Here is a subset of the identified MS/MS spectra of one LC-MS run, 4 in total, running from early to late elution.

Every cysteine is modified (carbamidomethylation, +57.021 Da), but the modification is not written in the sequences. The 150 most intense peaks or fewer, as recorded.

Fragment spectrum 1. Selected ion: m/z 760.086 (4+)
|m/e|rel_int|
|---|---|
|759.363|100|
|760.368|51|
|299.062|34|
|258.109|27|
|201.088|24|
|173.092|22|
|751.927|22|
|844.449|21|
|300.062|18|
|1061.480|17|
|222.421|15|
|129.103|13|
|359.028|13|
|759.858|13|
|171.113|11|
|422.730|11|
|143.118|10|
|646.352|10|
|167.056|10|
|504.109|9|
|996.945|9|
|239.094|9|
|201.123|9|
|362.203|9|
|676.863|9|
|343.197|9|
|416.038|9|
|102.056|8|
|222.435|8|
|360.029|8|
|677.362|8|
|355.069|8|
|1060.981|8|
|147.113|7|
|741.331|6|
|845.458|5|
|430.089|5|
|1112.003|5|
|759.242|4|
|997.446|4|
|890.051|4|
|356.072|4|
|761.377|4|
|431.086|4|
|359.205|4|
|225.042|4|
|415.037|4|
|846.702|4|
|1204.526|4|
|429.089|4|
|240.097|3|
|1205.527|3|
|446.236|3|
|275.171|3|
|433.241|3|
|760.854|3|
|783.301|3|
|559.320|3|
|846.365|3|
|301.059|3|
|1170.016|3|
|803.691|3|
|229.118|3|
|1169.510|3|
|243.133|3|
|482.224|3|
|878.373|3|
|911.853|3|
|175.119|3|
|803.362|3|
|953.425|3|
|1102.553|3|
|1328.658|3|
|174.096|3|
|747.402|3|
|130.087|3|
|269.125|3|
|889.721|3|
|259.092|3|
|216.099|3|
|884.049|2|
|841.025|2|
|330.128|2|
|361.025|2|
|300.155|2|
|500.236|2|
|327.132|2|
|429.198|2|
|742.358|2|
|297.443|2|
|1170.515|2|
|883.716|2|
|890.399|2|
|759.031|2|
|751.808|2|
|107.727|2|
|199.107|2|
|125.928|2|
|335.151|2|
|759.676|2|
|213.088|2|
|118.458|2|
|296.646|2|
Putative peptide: AEGLEEADTGASGCHSHPEEQPTSISPSR via the M+1 peak
Confidence: high, 90%
Competing matches: -
Ion assignments: 102.056 (immonium E), 173.092 (a2), 174.096 (a2 M+1), 175.119 (y1), 201.088 (b2), 216.099 (int(GAS)), 258.109 (b3), 300.155 (int(EGL)), 330.128 (int(EEA)), 359.205 (y3), 422.730 (y8(2+)), 429.198 (int(EGLE)), 446.236 (y4), 482.224 (b5-H2O), 500.236 (b5), 559.320 (y5), 646.352 (y6), 741.331 (y21(3+)), 747.402 (y7), 803.362 (y23(3+)), 803.691 (y23(3+) M+1), 844.449 (y8), 845.458 (y8 M+1), 846.365 (y24(3+)), 846.702 (y24(3+) M+1), 953.425 (y17(2+)), 996.945 (y18(2+)), 997.446 (y18(2+) M+1), 1060.981 (y20(2+)), 1061.480 (y20(2+) M+1), 1204.526 (y23(2+))

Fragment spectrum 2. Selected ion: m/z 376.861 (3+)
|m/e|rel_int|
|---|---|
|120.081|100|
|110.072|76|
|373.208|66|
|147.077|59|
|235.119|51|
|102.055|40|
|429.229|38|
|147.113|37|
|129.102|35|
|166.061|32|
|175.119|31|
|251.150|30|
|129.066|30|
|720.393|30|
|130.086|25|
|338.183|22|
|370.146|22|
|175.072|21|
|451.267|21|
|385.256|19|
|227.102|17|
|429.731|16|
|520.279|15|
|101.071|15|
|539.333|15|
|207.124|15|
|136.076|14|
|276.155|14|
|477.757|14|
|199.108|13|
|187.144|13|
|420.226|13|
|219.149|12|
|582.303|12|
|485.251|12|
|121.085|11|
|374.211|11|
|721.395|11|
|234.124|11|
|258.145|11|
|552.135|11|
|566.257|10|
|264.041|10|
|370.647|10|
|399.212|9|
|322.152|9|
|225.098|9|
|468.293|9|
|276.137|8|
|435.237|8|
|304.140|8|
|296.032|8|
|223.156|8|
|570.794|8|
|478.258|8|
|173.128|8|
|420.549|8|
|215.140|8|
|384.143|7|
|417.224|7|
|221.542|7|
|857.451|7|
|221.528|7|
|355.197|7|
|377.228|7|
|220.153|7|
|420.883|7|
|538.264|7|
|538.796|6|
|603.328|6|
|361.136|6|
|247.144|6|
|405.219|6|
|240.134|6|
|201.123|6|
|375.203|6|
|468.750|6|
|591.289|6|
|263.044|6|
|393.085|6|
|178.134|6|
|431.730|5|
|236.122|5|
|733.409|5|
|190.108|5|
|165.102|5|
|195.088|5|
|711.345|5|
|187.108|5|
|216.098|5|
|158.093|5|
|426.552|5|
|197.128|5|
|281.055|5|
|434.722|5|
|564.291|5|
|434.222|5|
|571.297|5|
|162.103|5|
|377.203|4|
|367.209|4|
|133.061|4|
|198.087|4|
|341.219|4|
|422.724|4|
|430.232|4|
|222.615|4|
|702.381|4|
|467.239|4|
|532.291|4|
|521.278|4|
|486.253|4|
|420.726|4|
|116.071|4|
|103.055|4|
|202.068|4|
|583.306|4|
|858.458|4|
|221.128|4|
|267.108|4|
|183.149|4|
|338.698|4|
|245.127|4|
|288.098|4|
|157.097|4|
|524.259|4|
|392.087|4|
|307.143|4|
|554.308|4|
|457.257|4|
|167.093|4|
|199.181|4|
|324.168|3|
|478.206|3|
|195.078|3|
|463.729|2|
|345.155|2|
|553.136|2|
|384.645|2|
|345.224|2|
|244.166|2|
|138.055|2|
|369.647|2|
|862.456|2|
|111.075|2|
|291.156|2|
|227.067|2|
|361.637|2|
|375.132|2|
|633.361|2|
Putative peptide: SSPHSLFPEK
Confidence: very high, 99%
Competing matches: -
Ion assignments: 102.055 (immonium E), 110.072 (immonium H), 111.075 (immonium H M+1), 120.081 (immonium F), 121.085 (immonium F M+1), 129.102 (y1-H2O), 130.086 (y1-NH3), 147.077 (a2), 147.113 (y1), 175.072 (b2), 187.108 (y3(2+)), 258.145 (y2-H2O), 276.155 (y2), 304.140 (int(SPH-H2O)), 322.152 (int(SPH)), 338.183 (int(HSL)), 355.197 (y3-H2O), 373.208 (y3), 374.211 (y3 M+1), 420.226 (y7-H2O(2+)), 420.726 (y7-H2O(2+) M+1), 429.229 (y7(2+)), 429.731 (y7(2+) M+1), 430.232 (y7(2+) M+2), 435.237 (int(PHSL)), 468.750 (y8-H2O(2+)), 477.757 (y8(2+)), 478.206 (b5-H2O), 478.258 (y8(2+) M+1), 485.251 (int(HSLF)), 486.253 (int(HSLF) M+1), 520.279 (y4), 521.278 (y4 M+1), 582.303 (int(PHSLF)), 583.306 (int(PHSLF) M+1), 591.289 (b6-H2O), 633.361 (y5), 702.381 (y6-H2O), 720.393 (y6), 721.395 (y6 M+1), 857.451 (y7), 858.458 (y7 M+1)

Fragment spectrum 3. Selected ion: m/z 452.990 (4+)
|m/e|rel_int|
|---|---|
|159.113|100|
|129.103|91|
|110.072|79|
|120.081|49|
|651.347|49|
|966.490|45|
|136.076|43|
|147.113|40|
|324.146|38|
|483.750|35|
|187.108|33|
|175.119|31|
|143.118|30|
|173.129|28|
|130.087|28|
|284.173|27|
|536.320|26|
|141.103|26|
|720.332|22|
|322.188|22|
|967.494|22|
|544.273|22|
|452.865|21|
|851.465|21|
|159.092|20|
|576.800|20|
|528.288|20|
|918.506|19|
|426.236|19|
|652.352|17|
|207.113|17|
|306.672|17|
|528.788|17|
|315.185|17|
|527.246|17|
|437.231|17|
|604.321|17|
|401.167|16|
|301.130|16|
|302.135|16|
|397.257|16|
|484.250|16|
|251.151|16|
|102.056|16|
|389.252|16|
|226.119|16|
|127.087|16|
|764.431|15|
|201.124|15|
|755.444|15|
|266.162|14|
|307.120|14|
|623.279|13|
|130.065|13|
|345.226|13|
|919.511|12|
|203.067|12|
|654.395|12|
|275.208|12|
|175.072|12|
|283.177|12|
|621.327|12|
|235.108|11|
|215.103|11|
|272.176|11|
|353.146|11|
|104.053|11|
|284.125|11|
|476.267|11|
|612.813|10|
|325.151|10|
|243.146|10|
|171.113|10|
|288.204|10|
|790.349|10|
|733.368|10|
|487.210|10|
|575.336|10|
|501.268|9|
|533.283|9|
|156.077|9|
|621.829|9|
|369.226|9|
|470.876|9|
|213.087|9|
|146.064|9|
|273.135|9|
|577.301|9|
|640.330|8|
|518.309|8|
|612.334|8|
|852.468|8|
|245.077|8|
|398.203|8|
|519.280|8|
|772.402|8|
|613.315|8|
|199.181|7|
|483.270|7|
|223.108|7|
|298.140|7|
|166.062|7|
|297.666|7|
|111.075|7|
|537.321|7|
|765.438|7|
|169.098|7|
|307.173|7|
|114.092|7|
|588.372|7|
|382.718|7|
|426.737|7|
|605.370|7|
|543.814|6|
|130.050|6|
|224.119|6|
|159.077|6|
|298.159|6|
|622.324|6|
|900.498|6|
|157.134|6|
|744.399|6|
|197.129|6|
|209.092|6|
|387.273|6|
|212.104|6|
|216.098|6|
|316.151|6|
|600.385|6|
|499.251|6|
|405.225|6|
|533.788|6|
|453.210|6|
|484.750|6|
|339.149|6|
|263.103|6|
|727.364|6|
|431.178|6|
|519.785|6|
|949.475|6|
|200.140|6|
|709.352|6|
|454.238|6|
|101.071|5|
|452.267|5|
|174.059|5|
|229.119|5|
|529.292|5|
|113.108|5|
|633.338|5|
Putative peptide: (+43.01)-KKDEISVDSLDFNKK
Confidence: very high, 99%
Competing matches: -
Ion assignments: 102.056 (immonium E), 120.081 (immonium F), 129.103 (y1-H2O), 130.087 (y1-NH3), 147.113 (y1), 275.208 (y2), 283.177 (b2-NH3), 284.125 (int(SVD-H2O)), 298.140 (int(DSL-H2O)), 302.135 (int(SVD)), 316.151 (int(DSL)), 382.718 (y6(2+)), 389.252 (y3), 398.203 (b3-NH3), 426.236 (y7(2+)), 426.737 (y7(2+) M+1), 431.178 (int(DSLD)), 483.750 (y8(2+)), 484.250 (y8(2+) M+1), 484.750 (y8(2+) M+2), 518.309 (y4-H2O), 527.246 (b4-NH3), 533.283 (y9(2+)), 533.788 (y9(2+) M+1), 536.320 (y4), 537.321 (y4 M+1), 544.273 (b4), 576.800 (y10(2+)), 577.301 (y10(2+) M+1), 633.338 (y11(2+)), 640.330 (b5-NH3), 651.347 (y5), 652.352 (y5 M+1), 727.364 (b6-NH3), 764.431 (y6), 765.438 (y6 M+1), 851.465 (y7), 852.468 (y7 M+1), 966.490 (y8), 967.494 (y8 M+1)

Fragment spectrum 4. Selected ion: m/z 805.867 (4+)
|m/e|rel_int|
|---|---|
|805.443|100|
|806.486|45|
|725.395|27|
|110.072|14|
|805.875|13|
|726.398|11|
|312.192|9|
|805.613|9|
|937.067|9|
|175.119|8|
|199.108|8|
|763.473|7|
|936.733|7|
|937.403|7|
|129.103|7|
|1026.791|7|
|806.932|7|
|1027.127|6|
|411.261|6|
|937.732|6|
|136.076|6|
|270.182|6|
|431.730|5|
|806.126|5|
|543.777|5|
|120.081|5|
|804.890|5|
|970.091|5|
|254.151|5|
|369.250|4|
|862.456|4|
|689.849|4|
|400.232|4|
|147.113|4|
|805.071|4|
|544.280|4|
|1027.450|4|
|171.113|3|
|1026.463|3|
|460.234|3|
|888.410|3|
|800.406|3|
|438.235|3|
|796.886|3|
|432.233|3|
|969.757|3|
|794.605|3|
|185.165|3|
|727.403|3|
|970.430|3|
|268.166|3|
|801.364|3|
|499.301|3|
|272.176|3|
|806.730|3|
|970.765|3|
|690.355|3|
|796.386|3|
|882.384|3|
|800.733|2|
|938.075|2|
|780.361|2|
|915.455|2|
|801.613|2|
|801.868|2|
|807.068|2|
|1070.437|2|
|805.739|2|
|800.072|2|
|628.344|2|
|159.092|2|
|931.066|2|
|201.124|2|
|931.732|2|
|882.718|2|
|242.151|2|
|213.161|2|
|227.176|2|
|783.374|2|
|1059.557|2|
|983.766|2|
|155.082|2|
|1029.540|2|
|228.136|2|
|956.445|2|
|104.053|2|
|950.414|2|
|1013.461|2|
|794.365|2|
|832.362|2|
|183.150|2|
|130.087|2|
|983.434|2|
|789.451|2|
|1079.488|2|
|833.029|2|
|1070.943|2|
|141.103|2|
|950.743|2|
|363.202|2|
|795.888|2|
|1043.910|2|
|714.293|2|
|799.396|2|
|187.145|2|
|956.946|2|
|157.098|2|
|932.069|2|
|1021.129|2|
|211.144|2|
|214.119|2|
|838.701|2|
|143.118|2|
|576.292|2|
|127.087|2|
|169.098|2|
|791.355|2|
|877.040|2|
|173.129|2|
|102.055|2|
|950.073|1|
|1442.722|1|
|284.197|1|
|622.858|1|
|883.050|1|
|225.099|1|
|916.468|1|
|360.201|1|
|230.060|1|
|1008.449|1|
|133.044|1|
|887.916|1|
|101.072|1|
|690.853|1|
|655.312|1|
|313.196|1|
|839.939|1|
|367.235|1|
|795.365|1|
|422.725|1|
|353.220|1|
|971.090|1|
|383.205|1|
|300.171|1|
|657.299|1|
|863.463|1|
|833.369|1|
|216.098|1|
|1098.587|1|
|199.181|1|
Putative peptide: (+42.01)-TGLVYDQNMMNHCNLWDSHHPEVPQR
Confidence: high, 90%
Competing matches: -
Ion assignments: 101.072 (immonium Q), 102.055 (immonium E), 104.053 (immonium M), 110.072 (immonium H), 133.044 (immonium C(cam)), 136.076 (immonium Y), 159.092 (immonium W), 175.119 (y1), 270.182 (int(GLV)), 363.202 (y6(2+)), 383.205 (y3-NH3), 400.232 (y3), 422.725 (y7-H2O(2+)), 431.730 (y7(2+)), 432.233 (y7(2+) M+1), 499.301 (y4), 543.777 (y9(2+)), 544.280 (y9(2+) M+1), 628.344 (y5), 725.395 (y6), 726.398 (y6 M+1), 727.403 (y6 M+2), 801.613 (precursor-NH3(4+)), 801.868 (precursor-NH3(4+) M+1), 862.456 (y7), 863.463 (y7 M+1), 882.384 (y21(3+)), 882.718 (y21(3+) M+1), 883.050 (y21(3+) M+2), 887.916 (y14(2+)), 936.733 (y22(3+)), 937.067 (y22(3+) M+1), 937.403 (y22(3+) M+2), 937.732 (y22(3+) M+3), 956.445 (y15(2+)), 956.946 (y15(2+) M+1), 969.757 (y23(3+)), 970.091 (y23(3+) M+1), 970.430 (y23(3+) M+2), 970.765 (y23(3+) M+3), 1013.461 (y16(2+)), 1026.463 (y25(3+)), 1026.791 (y25(3+) M+1), 1027.127 (y25(3+) M+2)

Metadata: Biological source: Homo sapiens. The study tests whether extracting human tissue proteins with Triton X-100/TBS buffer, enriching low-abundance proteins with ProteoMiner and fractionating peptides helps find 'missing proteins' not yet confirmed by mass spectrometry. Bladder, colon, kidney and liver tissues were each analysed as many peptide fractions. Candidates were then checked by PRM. Sample details: material: bladder tissue; method: LC-MS/MS, Q Exactive HF. Enzyme used for proteolysis: trypsin. Method used for fragmentation: HCD.